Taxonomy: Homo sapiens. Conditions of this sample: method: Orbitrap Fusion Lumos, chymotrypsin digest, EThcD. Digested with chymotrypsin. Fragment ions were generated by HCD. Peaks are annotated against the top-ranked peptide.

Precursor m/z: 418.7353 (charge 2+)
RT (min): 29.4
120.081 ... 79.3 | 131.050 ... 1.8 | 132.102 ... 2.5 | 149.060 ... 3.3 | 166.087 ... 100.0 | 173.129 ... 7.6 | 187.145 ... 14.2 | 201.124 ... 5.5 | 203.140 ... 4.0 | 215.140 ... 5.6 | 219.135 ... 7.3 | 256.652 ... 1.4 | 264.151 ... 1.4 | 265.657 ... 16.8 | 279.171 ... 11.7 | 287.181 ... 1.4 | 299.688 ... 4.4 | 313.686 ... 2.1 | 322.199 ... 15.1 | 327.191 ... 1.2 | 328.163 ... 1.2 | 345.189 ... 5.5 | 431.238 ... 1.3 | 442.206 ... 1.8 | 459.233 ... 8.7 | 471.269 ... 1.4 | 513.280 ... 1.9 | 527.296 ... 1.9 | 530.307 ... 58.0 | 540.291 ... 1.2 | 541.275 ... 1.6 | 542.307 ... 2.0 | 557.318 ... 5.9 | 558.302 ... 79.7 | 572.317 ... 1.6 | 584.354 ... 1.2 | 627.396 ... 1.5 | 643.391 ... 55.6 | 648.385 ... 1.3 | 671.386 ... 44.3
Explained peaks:
ion	m/z
y(1)+	166.09
y(2)+	279.17
y(6)+	648.39
b(3)+	345.19
b(5)+	459.23
b(6)+	558.30
b(7)+	671.39
b(3)-NH3+	328.16
b(5)-NH3+	442.21
b(6)-H2O+	540.29
b(6)-NH3+	541.28
b(7)-H2O++	327.19
a(5)+	431.24
a(6)+	530.31
a(7)+	643.39
imm. F	120.08
Sequence: STRGGVLF
Estimated confidence: 99%
Theoretical neutral mass: 835.4552 Da | Precursor mass error: +1.0 ppm | Explained intensity: 80% | Bond coverage: 5 of 7 | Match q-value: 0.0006 | Precursor neutral mass: 835.456 Da | Specificity: one end was not made by the enzyme | Order not shown by the fragments: S1-T2